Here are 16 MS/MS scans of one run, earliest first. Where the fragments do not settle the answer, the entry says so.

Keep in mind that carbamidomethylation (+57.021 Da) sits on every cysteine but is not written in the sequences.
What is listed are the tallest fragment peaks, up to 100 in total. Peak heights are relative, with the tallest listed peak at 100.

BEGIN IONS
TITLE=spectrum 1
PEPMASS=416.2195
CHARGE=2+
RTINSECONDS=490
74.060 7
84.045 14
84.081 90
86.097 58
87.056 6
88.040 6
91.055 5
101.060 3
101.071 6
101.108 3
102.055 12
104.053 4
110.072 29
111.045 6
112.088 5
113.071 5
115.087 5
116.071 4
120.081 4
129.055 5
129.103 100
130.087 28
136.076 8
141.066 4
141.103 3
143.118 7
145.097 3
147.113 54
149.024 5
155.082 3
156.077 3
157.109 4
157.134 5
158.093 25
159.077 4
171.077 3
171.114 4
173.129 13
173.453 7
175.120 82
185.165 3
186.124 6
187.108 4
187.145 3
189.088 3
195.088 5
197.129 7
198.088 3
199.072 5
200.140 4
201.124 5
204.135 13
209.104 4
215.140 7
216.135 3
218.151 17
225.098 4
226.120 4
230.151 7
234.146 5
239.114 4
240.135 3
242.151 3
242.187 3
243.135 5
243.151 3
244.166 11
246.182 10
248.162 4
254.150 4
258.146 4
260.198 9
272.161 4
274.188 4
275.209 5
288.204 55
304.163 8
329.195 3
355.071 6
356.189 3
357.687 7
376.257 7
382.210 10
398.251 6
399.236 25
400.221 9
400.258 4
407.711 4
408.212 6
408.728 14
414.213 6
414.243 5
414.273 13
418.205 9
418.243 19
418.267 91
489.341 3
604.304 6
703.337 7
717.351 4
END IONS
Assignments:
175.120,y1
304.163,y2
418.205,y3
703.337,y6
186.124,b2
157.109,y1-H2O
158.093,y1-NH3
101.108,a1
407.711,parent-NH3++
84.045,immonium E-H2O
84.081,immonium K-NH3
86.097,immonium L/I
87.056,immonium N
88.040,immonium D
102.055,immonium E
112.088,immonium R-NH3
Assignment: KGDINER
Probability: 50%
Other possibilities: none of these, 50%

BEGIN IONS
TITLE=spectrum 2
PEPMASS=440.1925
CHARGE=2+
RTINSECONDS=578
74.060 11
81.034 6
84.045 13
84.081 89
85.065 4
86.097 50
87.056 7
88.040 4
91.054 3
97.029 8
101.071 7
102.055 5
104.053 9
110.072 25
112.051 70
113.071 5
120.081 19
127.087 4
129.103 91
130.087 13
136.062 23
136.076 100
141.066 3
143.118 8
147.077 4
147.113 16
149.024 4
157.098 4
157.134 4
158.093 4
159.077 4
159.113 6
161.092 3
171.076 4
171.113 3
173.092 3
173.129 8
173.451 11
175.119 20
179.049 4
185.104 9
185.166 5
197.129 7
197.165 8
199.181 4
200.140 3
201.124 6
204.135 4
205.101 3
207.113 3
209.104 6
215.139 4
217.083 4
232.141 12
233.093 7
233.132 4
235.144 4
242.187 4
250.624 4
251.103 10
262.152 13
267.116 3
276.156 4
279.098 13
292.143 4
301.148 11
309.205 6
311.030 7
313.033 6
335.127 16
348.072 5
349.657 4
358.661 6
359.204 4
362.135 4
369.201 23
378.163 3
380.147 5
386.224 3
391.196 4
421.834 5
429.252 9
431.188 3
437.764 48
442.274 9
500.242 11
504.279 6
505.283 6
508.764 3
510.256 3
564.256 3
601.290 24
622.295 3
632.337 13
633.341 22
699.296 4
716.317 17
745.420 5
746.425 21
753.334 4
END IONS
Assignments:
175.119,y1
232.141,y2
369.201,y3
500.242,y4
250.624,y4++
601.290,y5
301.148,y5++
716.317,y6
358.661,y6++
279.098,b2
380.147,b3
158.093,y1-NH3
292.143,y5-H2O++
699.296,y6-NH3
349.657,y6-H2O++
362.135,b3-H2O
251.103,a2
431.188,parent-H2O++
74.060,immonium T
88.040,immonium D
104.053,immonium M
110.072,immonium H
136.076,immonium Y
Assignment: YDTMHGR
Probability: 85%
Other possibilities: none of these, 15%

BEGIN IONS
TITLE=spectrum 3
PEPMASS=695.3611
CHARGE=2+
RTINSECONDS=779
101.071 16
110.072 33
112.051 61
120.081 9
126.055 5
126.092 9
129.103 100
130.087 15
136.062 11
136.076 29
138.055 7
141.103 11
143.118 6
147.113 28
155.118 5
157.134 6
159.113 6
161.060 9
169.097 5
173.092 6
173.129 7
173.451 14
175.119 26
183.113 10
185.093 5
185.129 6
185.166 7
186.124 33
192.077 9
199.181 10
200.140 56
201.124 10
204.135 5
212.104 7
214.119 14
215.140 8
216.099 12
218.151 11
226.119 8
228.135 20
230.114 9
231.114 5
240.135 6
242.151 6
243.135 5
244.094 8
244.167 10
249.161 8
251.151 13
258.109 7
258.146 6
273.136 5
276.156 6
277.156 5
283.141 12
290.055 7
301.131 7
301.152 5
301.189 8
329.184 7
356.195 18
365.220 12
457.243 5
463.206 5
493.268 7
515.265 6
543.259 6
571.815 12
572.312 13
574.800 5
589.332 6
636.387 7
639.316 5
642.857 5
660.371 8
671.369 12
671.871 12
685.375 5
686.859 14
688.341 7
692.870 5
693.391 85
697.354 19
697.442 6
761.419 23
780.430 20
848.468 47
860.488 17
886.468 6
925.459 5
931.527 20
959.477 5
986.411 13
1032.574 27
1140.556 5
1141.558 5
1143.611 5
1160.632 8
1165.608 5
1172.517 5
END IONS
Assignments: none
Assignment: not identified

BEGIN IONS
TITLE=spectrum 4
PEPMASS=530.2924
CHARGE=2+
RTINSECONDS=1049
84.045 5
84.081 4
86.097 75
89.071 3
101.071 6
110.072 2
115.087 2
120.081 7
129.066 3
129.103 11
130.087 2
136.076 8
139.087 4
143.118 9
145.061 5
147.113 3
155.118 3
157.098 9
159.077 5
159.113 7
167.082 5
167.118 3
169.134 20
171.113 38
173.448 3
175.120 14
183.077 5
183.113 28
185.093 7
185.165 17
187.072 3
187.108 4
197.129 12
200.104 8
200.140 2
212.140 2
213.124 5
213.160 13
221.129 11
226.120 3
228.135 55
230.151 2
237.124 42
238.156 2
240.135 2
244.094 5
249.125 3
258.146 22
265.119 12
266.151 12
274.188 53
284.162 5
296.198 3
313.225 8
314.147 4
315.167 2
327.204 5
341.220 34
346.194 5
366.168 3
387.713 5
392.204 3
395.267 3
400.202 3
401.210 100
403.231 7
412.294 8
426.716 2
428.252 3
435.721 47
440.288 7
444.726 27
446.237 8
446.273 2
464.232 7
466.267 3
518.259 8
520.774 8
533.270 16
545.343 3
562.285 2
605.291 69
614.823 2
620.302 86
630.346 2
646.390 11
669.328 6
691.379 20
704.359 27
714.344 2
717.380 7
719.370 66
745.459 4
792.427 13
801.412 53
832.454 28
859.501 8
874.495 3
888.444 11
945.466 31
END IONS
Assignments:
175.120,y1
274.188,y2
446.237,y4
533.270,y5
620.302,y6
719.370,y7
832.454,y8
466.267,y9++
129.066,b2
228.135,b3
341.220,b4
440.288,b5
101.071,a2
200.140,a3
313.225,a4
412.294,a5
86.097,immonium L/I
Assignment: GAVLVSSGDVR
Probability: 98%
Looks chimeric with: IGSPVSDEVR (2+, m/z 529.78): b2 171.113, b3 258.146, y3 403.231, y4 518.259, y5 605.291, y6 704.359, y7 801.412, y8 888.444, y9 945.466

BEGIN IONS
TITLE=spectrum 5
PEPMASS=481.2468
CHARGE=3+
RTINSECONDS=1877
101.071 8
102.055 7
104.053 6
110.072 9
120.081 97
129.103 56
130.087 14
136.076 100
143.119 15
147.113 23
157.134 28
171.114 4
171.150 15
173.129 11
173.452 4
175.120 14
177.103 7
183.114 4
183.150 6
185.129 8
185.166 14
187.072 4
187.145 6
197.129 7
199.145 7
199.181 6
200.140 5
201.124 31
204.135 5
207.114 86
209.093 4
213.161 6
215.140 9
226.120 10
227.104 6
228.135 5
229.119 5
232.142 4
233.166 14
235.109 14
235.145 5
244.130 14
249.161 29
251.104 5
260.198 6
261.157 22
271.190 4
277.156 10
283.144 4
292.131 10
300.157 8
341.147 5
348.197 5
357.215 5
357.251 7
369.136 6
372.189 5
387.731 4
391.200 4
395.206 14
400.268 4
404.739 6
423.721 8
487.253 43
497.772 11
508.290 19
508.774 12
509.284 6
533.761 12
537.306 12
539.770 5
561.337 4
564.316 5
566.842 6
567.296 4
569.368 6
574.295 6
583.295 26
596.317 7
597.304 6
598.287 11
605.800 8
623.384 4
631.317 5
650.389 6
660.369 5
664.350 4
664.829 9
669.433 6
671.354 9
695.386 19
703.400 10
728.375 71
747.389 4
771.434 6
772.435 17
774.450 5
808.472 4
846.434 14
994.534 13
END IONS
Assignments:
147.113,y1
261.157,y2
533.761,y9++
583.295,y10++
664.829,y11++
277.156,b2
129.103,y1-H2O
130.087,y1-NH3
244.130,y2-NH3
372.189,y4-NH3
574.295,y10-H2O++
249.161,a2
120.081,immonium F
136.076,immonium Y
Assignment: LYVVDRFCGANK
Probability: 85%
Other possibilities: none of these, 15%
Looks chimeric with: SFGYIYGR (2+, m/z 481.74): y1 175.120, y2 232.142, b2 235.109, b3 292.131, y3 395.206, y4 508.290, y5 671.354, y6 728.375

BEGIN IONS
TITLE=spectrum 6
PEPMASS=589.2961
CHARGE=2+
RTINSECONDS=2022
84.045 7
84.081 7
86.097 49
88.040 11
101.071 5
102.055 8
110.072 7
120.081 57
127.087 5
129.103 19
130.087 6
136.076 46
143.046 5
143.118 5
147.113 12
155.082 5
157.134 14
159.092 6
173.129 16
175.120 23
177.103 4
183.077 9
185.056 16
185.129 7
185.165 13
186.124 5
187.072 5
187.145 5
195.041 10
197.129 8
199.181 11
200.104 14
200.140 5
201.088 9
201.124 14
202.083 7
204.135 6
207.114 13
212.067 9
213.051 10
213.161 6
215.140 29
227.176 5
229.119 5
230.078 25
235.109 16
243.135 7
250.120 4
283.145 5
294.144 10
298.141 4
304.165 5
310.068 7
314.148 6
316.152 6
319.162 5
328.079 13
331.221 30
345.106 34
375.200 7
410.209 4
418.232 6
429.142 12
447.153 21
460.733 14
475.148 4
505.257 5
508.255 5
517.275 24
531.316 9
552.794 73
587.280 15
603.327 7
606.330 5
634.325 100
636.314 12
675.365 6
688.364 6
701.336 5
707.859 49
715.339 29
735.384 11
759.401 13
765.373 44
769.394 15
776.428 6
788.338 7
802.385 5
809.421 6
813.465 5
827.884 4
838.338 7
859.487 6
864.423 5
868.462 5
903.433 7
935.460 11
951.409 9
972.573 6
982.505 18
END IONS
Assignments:
175.120,y1
508.255,y4
636.314,y5
735.384,y6
864.423,y7
935.460,y8
243.135,b2
102.055,a1
215.140,a2
84.045,immonium E-H2O
86.097,immonium L/I
88.040,immonium D
101.071,immonium Q
120.081,immonium F
Assignment: EIAEVQDFAR
Probability: 80%
Other possibilities: none of these, 20%
Looks chimeric with: EYHPFNYVGAPDAER (3+, m/z 588.94): y2 304.165, y3 375.200, y5 587.280, y7 715.339, b6 788.338, b7 951.409

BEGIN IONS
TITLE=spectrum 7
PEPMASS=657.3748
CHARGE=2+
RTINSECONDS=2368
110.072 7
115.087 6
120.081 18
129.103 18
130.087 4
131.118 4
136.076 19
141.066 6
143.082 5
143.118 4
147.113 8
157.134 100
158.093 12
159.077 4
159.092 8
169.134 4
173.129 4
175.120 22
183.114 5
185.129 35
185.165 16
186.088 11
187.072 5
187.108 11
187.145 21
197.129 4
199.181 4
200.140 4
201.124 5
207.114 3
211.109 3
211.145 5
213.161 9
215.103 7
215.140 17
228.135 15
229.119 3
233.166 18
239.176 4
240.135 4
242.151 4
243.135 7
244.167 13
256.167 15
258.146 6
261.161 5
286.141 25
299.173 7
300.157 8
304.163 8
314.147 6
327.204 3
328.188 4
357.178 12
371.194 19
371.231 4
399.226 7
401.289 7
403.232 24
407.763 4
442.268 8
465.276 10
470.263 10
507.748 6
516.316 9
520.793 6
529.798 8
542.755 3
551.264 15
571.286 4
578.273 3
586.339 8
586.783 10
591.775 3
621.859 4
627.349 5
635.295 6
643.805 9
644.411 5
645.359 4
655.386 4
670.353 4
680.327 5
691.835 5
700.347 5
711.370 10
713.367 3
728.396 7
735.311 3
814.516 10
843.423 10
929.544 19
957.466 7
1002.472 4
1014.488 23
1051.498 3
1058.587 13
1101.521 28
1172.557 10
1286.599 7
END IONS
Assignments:
175.120,y1
403.232,y3
516.316,y4
645.359,y5
621.859,y11++
242.151,b3
357.178,b4
470.263,b5
520.793,b10++
158.093,y1-NH3
627.349,y5-H2O
143.118,a2
442.268,a5
Assignment: AVADIKAELEVR
Probability: 80%
Other possibilities: AAVDIKAELEVR, 10%
Two adjacent residues could be the other way round.
Looks chimeric with: AAIENGLKDIIR (2+, m/z 656.88): b2 143.082, b3 256.167, y3 401.289, y5 644.411, y7 814.516

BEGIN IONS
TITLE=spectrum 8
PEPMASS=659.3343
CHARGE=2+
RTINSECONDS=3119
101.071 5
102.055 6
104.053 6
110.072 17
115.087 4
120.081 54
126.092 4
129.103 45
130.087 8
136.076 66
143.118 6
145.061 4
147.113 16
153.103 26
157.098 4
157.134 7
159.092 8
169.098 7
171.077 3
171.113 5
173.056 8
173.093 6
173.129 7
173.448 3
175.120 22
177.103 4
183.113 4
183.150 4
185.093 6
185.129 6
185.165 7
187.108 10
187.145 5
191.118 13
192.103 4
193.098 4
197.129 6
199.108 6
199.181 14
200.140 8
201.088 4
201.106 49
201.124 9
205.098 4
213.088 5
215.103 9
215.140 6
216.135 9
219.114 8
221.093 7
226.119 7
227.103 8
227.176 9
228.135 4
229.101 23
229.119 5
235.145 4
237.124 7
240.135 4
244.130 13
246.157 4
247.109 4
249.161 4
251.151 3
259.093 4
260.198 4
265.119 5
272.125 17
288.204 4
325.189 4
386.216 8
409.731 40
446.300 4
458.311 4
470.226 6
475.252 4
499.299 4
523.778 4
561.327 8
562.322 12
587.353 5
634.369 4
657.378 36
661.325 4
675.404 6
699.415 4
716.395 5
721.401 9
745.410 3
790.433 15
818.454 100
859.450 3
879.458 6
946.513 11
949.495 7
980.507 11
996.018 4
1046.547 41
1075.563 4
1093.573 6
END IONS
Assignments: none
Assignment: unidentified

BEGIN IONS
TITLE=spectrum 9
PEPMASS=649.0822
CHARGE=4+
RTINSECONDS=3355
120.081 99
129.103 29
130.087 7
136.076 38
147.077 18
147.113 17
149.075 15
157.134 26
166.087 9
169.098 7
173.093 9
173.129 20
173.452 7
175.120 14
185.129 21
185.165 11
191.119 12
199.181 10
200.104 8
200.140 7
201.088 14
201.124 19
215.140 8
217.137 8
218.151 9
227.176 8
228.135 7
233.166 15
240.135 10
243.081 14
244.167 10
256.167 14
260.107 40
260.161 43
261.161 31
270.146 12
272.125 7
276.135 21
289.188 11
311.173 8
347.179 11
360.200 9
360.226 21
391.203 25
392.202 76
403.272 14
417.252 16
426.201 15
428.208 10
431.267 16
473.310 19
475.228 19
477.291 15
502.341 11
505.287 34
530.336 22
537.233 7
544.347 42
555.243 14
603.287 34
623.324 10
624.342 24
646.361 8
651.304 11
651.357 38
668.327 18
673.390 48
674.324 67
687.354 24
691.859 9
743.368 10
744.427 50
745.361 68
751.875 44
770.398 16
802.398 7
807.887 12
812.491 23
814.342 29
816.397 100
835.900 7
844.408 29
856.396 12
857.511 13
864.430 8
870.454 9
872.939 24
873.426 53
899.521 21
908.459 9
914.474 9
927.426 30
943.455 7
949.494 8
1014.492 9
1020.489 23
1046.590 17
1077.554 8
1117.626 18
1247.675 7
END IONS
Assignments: none
Assignment: unknown
Some peaks fit a peptide that may have been co-isolated: MQPAAADELFQAAQDNAR (3+, m/z 649.64): y1 175.120, b2 260.107, y3 360.200, y4 475.228, y5 603.287, y6 674.324, y7 745.361, b8 814.342, b9 927.426, y9 1020.489

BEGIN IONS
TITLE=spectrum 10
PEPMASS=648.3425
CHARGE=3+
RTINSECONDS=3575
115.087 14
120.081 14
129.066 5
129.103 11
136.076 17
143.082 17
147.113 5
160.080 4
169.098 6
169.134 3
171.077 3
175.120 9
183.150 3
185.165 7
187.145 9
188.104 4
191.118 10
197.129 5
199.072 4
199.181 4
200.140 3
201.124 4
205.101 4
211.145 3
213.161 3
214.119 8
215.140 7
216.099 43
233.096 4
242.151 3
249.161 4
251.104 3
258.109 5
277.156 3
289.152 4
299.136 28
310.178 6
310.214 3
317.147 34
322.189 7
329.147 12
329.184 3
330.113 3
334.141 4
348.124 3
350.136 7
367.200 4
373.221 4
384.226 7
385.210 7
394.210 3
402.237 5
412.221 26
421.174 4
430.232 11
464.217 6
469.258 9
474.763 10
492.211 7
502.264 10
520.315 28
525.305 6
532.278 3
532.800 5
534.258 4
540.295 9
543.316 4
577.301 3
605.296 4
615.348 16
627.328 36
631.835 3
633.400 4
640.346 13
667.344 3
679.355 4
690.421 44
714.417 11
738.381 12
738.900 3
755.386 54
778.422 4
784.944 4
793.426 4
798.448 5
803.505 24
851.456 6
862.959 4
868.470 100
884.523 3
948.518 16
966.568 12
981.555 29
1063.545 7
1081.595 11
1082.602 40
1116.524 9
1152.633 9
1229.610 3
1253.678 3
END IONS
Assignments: none
Assignment: no confident match
Some peaks fit a peptide that may have been co-isolated: AAADYLGLPLYK (2+, m/z 647.86): b2 143.082, y1 147.113, b3 214.119, y2 310.178, b4 329.147, b5 492.211, y4 520.315, b6 605.296, y5 633.400, y6 690.421, y7 803.505, y8 966.568, y9 1081.595, y10 1152.633

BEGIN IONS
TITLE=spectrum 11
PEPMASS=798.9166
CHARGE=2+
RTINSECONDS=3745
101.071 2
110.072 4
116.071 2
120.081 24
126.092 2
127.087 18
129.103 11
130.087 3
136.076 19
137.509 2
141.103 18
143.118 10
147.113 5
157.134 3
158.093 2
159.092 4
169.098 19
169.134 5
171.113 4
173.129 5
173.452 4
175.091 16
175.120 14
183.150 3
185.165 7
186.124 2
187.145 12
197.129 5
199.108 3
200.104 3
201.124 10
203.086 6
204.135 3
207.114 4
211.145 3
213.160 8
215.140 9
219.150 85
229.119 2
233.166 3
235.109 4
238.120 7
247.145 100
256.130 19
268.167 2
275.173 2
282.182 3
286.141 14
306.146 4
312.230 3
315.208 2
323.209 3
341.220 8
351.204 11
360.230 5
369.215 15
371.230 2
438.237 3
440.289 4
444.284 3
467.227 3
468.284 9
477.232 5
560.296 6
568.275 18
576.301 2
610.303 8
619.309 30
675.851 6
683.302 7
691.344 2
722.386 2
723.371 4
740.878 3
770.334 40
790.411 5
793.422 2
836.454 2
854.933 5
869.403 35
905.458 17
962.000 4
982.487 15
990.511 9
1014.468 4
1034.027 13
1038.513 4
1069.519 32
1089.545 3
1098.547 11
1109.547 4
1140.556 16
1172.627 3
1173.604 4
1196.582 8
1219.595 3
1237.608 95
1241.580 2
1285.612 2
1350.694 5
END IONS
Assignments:
147.113,y1
204.135,y2
1140.556,y11
1237.608,y12
619.309,y12++
1350.694,y13
675.851,y13++
247.145,b2
360.230,b3
129.103,y1-H2O
130.087,y1-NH3
186.124,y2-H2O
1219.595,y12-H2O
610.303,y12-H2O++
740.878,y14-NH3++
219.150,a2
790.411,parent-NH3++
173.129,int(SI-CO)
183.150,int(IP-CO)
201.124,int(SI)
211.145,int(IP)
120.081,immonium F
136.076,immonium Y
Assignment: VFIPEGSYSINVSGK
Probability: 60%
Other possibilities: none of these, 40%
Looks chimeric with: GIDISASDIFVSDGAK (2+, m/z 797.90): b2 171.113, y3 275.173, b3 286.141, y5 477.232, y6 576.301, y7 723.371, y8 836.454, y10 1038.513, y11 1109.547, y12 1196.582

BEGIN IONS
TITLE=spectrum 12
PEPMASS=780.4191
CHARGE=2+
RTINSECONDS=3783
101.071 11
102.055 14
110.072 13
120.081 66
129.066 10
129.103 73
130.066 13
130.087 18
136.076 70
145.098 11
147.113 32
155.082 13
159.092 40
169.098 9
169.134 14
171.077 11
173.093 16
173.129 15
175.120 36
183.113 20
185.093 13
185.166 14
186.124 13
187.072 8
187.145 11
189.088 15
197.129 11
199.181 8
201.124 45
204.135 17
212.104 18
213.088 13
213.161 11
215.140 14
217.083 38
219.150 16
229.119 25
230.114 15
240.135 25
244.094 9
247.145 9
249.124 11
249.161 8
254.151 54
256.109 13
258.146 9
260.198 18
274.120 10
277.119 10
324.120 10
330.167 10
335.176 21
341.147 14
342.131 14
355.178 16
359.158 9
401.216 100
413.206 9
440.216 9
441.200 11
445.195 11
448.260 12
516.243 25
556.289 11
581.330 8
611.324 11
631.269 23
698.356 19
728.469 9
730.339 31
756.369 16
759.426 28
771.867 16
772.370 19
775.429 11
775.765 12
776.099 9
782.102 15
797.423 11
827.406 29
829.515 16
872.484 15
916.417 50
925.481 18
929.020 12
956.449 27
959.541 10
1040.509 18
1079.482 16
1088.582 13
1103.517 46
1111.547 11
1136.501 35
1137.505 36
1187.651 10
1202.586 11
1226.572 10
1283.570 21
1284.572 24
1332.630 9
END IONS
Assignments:
147.113,y1
260.198,y2
759.426,y7
959.541,y9
1088.582,y10
1187.651,y11
274.120,b2
129.103,y1-H2O
130.087,y1-NH3
256.109,b2-H2O
355.178,b3-H2O
102.055,immonium E
159.092,immonium W
Assignment: WSVVESLPVSESIK
Probability: 90%

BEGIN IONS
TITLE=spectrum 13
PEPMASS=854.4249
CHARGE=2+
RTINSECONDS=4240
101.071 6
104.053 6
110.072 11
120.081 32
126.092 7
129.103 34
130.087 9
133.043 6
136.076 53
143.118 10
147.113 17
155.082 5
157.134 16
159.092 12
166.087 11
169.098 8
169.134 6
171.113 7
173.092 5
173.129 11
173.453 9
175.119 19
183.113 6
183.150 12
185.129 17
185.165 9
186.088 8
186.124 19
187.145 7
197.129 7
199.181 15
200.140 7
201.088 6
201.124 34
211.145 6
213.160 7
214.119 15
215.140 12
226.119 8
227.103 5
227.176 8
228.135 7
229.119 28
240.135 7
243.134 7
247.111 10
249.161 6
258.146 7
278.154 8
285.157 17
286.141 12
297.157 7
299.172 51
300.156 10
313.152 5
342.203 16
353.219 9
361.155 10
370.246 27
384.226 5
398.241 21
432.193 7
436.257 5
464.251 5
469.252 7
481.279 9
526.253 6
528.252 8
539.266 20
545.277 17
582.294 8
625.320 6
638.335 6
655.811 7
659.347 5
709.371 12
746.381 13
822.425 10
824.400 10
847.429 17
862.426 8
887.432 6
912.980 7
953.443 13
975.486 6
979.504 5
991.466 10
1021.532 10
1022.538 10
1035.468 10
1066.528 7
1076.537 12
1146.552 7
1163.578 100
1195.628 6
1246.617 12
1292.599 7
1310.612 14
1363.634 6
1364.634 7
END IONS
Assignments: none
Assignment: unassigned
Some peaks fit a peptide that may have been co-isolated: DIIADSVEYMVNAHK (2+, m/z 852.92): y1 147.113, b2 229.119, b3 342.203, y4 469.252, y7 862.426, y8 991.466, y11 1292.599, y12 1363.634

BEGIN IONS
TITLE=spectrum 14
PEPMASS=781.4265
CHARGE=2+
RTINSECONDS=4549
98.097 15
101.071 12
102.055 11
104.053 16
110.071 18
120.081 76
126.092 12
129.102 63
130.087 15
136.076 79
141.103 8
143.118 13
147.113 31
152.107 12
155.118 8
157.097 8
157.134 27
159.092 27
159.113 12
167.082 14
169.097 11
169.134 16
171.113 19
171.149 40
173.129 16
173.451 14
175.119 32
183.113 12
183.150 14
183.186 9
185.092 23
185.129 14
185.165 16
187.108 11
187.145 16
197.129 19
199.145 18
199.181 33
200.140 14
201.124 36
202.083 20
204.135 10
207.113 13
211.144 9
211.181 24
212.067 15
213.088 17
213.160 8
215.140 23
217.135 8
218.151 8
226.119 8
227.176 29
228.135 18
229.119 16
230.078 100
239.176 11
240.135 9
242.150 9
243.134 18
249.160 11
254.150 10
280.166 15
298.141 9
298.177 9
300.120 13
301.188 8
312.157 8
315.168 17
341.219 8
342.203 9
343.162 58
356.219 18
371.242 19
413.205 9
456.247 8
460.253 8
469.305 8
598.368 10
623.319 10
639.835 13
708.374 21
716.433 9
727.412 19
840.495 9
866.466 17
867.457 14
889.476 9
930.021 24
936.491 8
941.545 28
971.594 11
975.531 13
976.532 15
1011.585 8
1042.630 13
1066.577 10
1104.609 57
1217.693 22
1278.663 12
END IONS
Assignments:
147.113,y1
204.135,y2
866.466,y8
1066.577,y10
1278.663,y12
639.835,y12++
171.113,b2
129.102,y1-H2O
130.087,y1-NH3
187.108,y2-NH3
143.118,a2
120.081,immonium F
Assignment: IGLPDSIFSITVDGK
Probability: 80%
Other possibilities: none of these, 20%
Looks chimeric with: DNIIYTLENLPVR (2+, m/z 780.42): y1 175.119, b2 230.078, b3 343.162, y3 371.242, b4 456.247, y5 598.368, y6 727.412, y7 840.495, y8 941.545, y9 1104.609, y10 1217.693

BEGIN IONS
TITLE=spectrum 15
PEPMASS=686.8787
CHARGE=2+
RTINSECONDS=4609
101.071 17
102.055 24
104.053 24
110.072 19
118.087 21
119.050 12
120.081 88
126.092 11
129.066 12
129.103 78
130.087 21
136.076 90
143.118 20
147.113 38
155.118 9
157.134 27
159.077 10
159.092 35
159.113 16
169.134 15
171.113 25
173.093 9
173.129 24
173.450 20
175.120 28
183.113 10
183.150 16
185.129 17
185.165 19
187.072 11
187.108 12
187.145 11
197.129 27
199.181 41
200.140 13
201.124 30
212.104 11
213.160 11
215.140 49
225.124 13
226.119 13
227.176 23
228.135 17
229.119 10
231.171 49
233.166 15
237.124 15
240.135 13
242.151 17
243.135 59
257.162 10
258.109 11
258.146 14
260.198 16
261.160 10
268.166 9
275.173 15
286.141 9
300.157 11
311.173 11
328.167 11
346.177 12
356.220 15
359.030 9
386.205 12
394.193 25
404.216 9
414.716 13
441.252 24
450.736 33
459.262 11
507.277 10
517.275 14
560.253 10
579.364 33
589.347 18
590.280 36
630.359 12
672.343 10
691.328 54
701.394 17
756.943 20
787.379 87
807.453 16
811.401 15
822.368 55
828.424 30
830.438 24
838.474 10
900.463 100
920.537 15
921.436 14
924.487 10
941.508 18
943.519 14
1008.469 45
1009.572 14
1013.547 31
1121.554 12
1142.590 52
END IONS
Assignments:
118.087,y1
231.171,y2
560.253,b6
787.379,b8
394.193,b8++
900.463,b9
450.736,b9++
1013.547,b10
507.277,b10++
1142.590,b11
213.160,y2-H2O
101.071,immonium Q
102.055,immonium E
104.053,immonium M
Assignment: KGDGAMQVIIELV
Probability: 85%
Other possibilities: none of these, 15%

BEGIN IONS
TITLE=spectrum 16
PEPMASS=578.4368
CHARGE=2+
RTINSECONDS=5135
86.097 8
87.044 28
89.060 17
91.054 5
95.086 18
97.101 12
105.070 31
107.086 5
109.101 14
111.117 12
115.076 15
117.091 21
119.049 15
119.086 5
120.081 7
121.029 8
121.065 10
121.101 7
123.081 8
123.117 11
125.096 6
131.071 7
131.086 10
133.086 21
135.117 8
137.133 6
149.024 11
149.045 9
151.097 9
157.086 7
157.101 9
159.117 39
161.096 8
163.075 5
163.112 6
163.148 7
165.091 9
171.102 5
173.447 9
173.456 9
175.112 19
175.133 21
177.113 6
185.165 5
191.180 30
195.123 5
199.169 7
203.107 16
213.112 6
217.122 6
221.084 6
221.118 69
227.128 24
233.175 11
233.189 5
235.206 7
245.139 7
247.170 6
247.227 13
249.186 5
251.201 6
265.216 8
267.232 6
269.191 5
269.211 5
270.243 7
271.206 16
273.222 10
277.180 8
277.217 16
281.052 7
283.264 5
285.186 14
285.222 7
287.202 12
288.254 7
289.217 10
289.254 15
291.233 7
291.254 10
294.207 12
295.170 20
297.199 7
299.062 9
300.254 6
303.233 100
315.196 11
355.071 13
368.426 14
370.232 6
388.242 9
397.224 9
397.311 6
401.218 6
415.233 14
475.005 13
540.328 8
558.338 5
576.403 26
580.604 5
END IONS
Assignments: none
Assignment: unidentified

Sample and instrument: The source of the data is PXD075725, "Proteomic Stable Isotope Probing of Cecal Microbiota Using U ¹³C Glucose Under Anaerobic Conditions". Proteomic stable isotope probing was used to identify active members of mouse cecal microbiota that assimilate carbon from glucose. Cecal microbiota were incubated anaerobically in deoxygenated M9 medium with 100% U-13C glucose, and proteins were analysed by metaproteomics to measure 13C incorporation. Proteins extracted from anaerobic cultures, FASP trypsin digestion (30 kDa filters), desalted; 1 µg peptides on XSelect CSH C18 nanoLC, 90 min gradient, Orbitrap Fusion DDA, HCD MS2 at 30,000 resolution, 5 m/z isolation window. Recorded for this sample: organism: mouse cecal microbiota; treatment: 100% U-13C glucose labelling; medium: deoxygenated M9 medium with 0.3 g/L sodium thioglycolate; setting: anaerobic incubation. The proteins were cleaved with trypsin. The measurements used Orbitrap Fusion Lumos as the mass spectrometer and HCD for fragmentation.